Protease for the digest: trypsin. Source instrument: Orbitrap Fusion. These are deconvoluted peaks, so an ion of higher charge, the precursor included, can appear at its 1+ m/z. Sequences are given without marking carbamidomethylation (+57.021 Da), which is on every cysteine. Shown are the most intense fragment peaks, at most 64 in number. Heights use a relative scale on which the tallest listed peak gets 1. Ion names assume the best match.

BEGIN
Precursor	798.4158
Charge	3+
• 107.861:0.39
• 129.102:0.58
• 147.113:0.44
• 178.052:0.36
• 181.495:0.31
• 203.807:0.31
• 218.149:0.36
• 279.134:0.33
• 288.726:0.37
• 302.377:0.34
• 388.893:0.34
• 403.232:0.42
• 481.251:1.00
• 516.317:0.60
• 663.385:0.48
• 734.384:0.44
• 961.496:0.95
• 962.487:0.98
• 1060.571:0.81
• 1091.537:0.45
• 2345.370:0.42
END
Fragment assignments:
129.10 → y1-H2O
147.11 → y1
481.25 → y9^2
734.38 → y6
961.50 → y9
1091.54 → b10
Proposed sequence: GFKPTQFLDGLPMAVGVYNNPK, probability 60%
Observed mass: 2392.226 Da